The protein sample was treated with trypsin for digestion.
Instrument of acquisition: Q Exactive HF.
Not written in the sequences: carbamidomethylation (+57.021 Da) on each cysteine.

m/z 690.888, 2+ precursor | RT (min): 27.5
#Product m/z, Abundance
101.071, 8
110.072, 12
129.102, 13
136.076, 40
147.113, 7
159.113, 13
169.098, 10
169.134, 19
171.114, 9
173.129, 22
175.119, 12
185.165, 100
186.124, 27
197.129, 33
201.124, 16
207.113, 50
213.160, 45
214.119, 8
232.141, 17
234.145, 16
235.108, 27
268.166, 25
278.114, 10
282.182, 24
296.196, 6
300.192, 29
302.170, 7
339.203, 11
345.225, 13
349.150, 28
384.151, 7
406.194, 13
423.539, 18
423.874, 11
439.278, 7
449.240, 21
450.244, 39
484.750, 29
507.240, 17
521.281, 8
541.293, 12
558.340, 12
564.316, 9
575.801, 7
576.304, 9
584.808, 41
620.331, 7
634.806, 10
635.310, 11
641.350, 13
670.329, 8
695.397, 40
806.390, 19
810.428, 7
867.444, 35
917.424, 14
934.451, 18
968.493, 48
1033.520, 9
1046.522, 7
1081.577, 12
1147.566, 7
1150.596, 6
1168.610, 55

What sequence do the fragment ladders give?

The neutral mass calculated from the precursor m/z 690.888 and charge 2+ is 1379.761 Da.

y ladder as read from the C-terminus, with water plus a proton (19.018) as the base:
y1 175.119: +156.101 = R
y2 232.141: +57.022 = G
y3 345.225: +113.084 = L/I
y5 558.340: +213.115 = a gap, perhaps G + R, or N + V
y6 695.397: +137.057 = H
y7 810.428: +115.031 = D
y8 867.444: +57.016 = G
y9 968.493: +101.049 = T
y10 1081.577: +113.084 = L/I
y11 1168.610: +87.033 = S
End of the y ladder to MH+: 212.16 = a gap, perhaps L/I + V

The b ladder begins at 1.007 (a proton) and is read from the N-terminus:
b2 213.160: +212.153 = a gap, perhaps L/I + V
b3 300.192: +87.032 = S

These singly charged ions give only part of the sequence: {212.153}SLTGDH{213.115}LGR. L = Leu or Ile.

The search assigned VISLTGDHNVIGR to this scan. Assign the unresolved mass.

VI accounts for the 212.153 gap (calc. 212.152).
NV accounts for the 213.115 gap (calc. 213.111).
The peptide's calculated mass is 1379.752 Da.

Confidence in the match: 0.99
Ion assignments:
mz,ion
110.072,H immonium
171.114,IG internal
173.129,IS-CO internal
175.119,y1
185.165,a2
186.124,NV-CO internal
201.124,IS internal
213.160,b2
214.119,NV internal
232.141,y2
282.182,b3-H2O
300.192,b3
302.170,SLT internal
345.225,y3
484.750,y9 2+
541.293,y10 2+
558.340,y5
575.801,y11-H2O 2+
576.304,y11-H2O 2+ iso1
584.808,y11 2+
641.350,y12 2+
695.397,y6
810.428,y7
867.444,y8
968.493,y9
1081.577,y10
1150.596,y11-H2O
1168.610,y11